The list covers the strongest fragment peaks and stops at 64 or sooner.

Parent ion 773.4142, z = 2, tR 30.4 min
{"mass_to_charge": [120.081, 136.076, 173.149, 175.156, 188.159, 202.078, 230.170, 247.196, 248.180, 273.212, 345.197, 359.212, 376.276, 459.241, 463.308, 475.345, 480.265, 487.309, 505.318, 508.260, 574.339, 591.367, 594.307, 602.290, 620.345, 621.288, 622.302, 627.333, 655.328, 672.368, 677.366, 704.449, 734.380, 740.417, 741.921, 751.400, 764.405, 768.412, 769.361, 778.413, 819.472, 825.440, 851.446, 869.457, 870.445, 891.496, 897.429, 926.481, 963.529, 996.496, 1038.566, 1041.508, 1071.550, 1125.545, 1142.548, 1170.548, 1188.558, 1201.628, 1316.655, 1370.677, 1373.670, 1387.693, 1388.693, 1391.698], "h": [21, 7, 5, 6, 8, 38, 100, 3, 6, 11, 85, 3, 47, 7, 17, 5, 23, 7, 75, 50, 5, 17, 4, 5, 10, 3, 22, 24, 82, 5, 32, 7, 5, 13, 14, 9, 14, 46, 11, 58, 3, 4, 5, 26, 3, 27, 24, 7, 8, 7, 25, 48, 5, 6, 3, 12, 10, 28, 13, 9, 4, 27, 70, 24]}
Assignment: (+229.16)-DYFITGDEK(+229.16)
Match confidence: tentative
Close rivals: (+229.16)-DYFLTGDEK(+229.16), tentative
Neutral mass: 1544.814 Da
Peak identities (best match):
120.081: imm F
136.076: imm Y
230.170: intact tag
345.197: b1
376.276: y1
480.265: a2
487.309: y2-18
505.318: y2
508.260: b2
620.345: y3
627.333: a3
655.328: b3
677.366: y4
740.417: a4
764.405: precursor-18^2
768.412: b4
778.413: y5
851.446: b5-18
869.457: b5
891.496: y6
926.481: b6
1038.566: y7
1041.508: b7
1142.548: a8
1170.548: b8
1201.628: y8

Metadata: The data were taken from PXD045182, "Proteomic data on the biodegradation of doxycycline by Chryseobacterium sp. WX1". Derived from Chryseobacterium sp. P567. Conditions of this sample: strain: WX1; material: cells; time: 24 h; medium: doxycycline degradation medium. Digestion enzyme: trypsin. Acquired on Orbitrap Exploris 480 with HCD.